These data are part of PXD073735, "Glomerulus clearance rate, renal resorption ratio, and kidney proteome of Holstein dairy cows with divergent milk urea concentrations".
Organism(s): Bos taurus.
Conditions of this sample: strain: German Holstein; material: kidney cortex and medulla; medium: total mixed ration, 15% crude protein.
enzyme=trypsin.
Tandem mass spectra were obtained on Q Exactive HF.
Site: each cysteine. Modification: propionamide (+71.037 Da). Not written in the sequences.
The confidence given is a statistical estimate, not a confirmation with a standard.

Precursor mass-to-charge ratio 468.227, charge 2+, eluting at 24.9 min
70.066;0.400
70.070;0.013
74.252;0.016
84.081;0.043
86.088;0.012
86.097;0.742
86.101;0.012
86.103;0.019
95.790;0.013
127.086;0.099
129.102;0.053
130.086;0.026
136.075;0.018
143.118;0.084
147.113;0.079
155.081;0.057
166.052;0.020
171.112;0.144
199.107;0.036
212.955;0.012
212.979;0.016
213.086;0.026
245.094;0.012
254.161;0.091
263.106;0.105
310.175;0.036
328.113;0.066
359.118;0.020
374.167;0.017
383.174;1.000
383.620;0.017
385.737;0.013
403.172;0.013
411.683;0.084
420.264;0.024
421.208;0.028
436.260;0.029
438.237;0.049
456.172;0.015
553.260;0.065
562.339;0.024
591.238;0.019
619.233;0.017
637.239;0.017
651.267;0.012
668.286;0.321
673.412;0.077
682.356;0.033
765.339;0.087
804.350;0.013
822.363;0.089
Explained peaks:
y1 +K 147.113
y2 +Y 310.175
y3 +Q 438.237
y4 +D 553.260
y5 +N(deam) 668.286
y6 +P 765.339
y6^2 383.174
y7 +G 822.363
y7^2 411.683
b2 +LG 171.112
y1-18 129.102
y1-17 130.086
y3-17 421.208
y5-17 651.267
y6-18^2 374.167
y7-18 804.350
y7-17^2 403.172
a2 143.118
internal GP-28 127.086
internal GP 155.081
internal PN(deam) 213.086
internal PN(deam)D 328.113
internal N(deam)DQ 359.118
internal PN(deam)DQ 456.172
internal PN(deam)DQY 619.233
imm(P) 70.066
imm(K-17) 84.081
imm(L/I) 86.097
imm(Y) 136.075
Shortlist: {"LGPN(deam)DQYK": 0.99}
Protein's organism: Bos taurus
Observed mass: 934.439 Da